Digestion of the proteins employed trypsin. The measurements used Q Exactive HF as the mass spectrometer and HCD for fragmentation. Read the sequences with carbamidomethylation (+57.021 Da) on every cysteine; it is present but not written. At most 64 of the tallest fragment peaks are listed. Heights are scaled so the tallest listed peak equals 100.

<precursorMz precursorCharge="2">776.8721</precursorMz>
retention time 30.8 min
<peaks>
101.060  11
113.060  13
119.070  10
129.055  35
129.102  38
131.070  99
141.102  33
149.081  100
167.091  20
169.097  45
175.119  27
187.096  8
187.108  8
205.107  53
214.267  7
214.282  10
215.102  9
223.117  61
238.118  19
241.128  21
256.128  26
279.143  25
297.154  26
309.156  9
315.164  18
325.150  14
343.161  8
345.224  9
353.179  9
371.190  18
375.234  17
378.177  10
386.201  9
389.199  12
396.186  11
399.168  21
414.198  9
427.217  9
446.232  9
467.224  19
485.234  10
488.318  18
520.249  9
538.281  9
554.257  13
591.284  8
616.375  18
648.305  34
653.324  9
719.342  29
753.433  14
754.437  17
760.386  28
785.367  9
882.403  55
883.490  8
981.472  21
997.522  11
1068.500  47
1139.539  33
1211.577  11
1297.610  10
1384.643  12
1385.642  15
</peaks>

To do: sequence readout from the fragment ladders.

The neutral mass calculated from the precursor m/z 776.8721 and charge 2+ is 1551.730 Da.

y fragments, read from the C-terminus, starting with one water and one proton (19.018):
y1 175.119: +156.101 = R
y 520.249: +345.130 = a gap that this step does not resolve
y 591.284: +71.035 = A
y 648.305: +57.021 = G
y 719.342: +71.037 = A
y 882.403: +163.061 = Y
y 981.472: +99.069 = V
y 1068.500: +87.028 = S
y 1139.539: +71.039 = A
y 1297.610: +158.071 = tentatively A + S, or G + T, order unknown
y 1384.643: +87.033 = S
From the last y ion up to MH+: 168.09 = tentatively A + P, order unknown

The b ladder begins at 1.007 (a proton) and is read from the N-terminus:
b2 169.097: +168.090 = tentatively A + P, order unknown
b3 256.128: +87.031 = S
b4 343.161: +87.033 = S
b5 414.198: +71.037 = A
b6 485.234: +71.036 = A

Together the steps give [168.090]SSAASVYAGA[345.130]R, with each open stretch written as its mass.

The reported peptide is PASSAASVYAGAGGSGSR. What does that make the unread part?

- PA: calculated 168.090, observed 168.090
- GGSGS: calculated 345.128, observed 345.130
The whole peptide comes to 1551.728 Da, against 1551.730 measured.

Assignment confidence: 0.99
Interpreted peaks: y_1 = 175.119 | y_6 = 520.249 | y_7 = 591.284 | y_8 = 648.305 | y_9 = 719.342 | y_10 = 882.403 | y_11 = 981.472 | y_12 = 1068.500 | y_13 = 1139.539 | y_15 = 1297.610 | y_16 = 1384.643 | b_2 = 169.097 | b_3 = 256.128 | b_4 = 343.161 | b_5 = 414.198 | b_6 = 485.234 | b_3-18 = 238.118 | b_4-18 = 325.150 | b_5-18 = 396.186 | b_6-18 = 467.224 | b_7-18 = 554.257 | b_8-18 = 653.324 | a_2 = 141.102 | a_4 = 315.164 | a_5 = 386.201 | y_16 isotope = 1385.642